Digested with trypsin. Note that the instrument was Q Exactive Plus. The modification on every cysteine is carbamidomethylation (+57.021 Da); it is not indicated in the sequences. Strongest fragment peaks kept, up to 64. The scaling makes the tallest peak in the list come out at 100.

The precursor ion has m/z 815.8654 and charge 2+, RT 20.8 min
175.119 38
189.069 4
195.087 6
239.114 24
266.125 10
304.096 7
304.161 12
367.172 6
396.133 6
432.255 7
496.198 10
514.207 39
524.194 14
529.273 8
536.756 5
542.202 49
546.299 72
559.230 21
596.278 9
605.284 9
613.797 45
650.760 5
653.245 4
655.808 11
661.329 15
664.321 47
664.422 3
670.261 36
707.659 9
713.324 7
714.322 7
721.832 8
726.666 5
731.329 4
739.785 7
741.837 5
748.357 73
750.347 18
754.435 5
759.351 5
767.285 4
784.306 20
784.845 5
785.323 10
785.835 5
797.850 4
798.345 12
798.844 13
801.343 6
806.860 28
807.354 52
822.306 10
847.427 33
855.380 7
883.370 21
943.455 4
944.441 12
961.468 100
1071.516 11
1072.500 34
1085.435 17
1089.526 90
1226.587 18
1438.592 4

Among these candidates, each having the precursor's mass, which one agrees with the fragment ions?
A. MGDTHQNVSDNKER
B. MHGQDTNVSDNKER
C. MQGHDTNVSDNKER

Selected: A, MGDTHQNVSDNKER. Matched fragment ions of the b and y series: 21 for A, 13 for B and 13 for C.

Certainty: 0.99
Ions assigned:
175.119: y1
189.069: b2
239.114: TH internal
266.125: HQ internal
304.096: b3
304.161: y2
367.172: THQ internal
432.255: y3
514.207: a5
524.194: b5-H2O
529.273: y4-NH3
536.756: y9-NH3++
542.202: b5
546.299: y4
605.284: y10-NH3++
613.797: y10++
655.808: y11-NH3++
661.329: y5
664.321: y11++
670.261: b6
713.324: y12-NH3++
721.832: y12++
731.329: y6-NH3
741.837: y13-NH3++
748.357: y6
750.347: y13++
784.306: b7
806.860: precursor-H2O++
807.354: precursor-NH3++
847.427: y7
855.380: a8
883.370: b8
943.455: y8-H2O
944.441: y8-NH3
961.468: y8
1071.516: y9-H2O
1072.500: y9-NH3
1085.435: b10
1089.526: y9
1226.587: y10
1438.592: b13-H2O